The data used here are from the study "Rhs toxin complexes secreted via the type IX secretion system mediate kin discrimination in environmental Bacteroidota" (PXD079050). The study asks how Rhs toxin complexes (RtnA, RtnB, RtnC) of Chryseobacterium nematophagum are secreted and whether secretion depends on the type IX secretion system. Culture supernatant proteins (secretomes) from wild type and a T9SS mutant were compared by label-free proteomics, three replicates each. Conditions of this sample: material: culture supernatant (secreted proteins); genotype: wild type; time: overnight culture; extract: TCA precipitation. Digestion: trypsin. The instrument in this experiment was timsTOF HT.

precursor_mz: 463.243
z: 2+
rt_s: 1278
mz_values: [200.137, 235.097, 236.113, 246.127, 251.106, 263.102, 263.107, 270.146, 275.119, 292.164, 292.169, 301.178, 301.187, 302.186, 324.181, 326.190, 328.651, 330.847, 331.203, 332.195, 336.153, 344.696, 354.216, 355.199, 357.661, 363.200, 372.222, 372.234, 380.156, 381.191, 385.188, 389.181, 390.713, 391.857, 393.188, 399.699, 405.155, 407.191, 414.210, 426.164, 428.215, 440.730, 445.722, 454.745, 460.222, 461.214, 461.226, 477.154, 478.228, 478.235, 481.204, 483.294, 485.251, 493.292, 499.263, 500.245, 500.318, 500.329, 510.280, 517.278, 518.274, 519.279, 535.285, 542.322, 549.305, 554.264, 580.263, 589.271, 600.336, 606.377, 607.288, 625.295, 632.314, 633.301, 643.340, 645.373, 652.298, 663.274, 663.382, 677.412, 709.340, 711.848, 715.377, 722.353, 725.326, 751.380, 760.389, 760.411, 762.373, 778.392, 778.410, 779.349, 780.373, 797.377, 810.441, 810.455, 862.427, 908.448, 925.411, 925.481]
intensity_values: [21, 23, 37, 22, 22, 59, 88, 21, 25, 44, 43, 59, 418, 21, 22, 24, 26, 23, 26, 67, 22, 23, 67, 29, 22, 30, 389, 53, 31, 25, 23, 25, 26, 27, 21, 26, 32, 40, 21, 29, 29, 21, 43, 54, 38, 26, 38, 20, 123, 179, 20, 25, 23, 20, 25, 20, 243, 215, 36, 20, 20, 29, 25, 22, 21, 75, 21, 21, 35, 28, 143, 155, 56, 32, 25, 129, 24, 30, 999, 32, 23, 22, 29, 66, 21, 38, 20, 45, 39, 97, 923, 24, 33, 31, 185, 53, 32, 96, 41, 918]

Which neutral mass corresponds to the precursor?
Applying (m/z − 1.00728) × 2 yields 924.471 Da.

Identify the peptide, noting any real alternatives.
1. FDYKAPGK (prob. 0.99)

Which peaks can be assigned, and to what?
y3 +PGK at 301.19, y4 +A at 372.22, y5 +K at 500.32, y6 +Y at 663.38, y6^2 at 332.20, y7 +D at 778.41, b2 +FD at 263.10, b3 +Y at 426.16, b4 +K at 554.26, b5 +A at 625.30, b6 +P at 722.35, y4-H2O at 354.22, y4-NH3 at 355.20, y5-NH3 at 483.29, y7-H2O at 760.39, b5-H2O at 607.29, b7-H2O^2 at 381.19, parent at 925.48, int. KA at 200.14, int. YK at 292.16, int. YKA at 363.20, int. DYK at 407.19, int. DYKA at 478.23

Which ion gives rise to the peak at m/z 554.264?
The signal at m/z 554.264 corresponds to b4, namely the first 4 residues (FDYK), charge 1+.

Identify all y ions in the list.
y3, y4, y5, y6 and y7.

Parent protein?
T9SS C-terminal target domain-containing protein (D1632_03715, A0A3M7LG42), residues 106 to 113 (shared; other genes: 1).

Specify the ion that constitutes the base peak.
Peak at m/z 663.382, assigned y6: the last 6 residues (YKAPGK), charge 1+.